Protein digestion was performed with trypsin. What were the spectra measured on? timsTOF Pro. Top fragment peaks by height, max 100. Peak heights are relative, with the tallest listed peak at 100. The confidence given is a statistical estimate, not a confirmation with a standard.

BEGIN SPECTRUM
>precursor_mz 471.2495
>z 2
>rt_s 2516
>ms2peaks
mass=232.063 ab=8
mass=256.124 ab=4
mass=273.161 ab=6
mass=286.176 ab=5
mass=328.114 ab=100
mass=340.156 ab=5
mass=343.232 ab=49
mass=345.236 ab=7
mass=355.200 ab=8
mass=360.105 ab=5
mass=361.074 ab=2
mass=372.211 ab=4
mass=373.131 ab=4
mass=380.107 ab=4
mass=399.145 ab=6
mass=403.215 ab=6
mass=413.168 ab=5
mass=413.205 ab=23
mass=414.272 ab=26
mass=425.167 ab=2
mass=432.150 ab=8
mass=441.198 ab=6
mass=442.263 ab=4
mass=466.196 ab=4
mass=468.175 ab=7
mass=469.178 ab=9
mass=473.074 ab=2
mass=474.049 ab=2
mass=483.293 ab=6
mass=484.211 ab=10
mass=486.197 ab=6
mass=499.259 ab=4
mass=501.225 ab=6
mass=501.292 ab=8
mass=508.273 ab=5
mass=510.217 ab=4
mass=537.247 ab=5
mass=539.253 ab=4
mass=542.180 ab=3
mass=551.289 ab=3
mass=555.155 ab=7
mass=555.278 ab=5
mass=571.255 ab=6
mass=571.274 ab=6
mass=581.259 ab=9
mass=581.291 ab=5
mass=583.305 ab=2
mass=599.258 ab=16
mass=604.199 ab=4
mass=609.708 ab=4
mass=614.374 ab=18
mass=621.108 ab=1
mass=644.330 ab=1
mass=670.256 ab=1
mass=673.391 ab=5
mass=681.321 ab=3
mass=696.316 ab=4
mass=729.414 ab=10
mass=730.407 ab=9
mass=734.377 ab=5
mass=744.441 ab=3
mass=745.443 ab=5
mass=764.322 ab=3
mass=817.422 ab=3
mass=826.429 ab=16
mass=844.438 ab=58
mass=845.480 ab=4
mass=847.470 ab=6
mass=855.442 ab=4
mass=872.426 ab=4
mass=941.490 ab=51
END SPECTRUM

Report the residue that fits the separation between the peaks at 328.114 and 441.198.
With a residue mass of 113.084, leucine or isoleucine (L/I) matches the gap of 113.084.

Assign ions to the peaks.
343.232 is y3, 414.272 is y4, 729.414 is y7, 844.438 is y8, 328.114 is b3, 441.198 is b4, 599.258 is b6, 696.316 is b7, 483.293 is y5-H2O, 826.429 is y8-H2O, 510.217 is b5-H2O, 581.259 is b6-H2O, 413.205 is a4, 571.274 is a6, 941.490 is precursor, 355.200 is int(SAPV)

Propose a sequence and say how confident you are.
PDDISAPVK
Confidence: 0.99

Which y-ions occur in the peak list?
y3, y4, y7 and y8.

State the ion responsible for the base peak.
The identity of the m/z 328.114 peak is b3: the first 3 residues (PDD), charge 1+.

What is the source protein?
TonB-dependent receptor (CCNA_02910, A0A0H3CBS1), residues 847 to 855.

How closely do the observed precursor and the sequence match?
Theory gives m/z 471.2506; the error is then -2.2 ppm.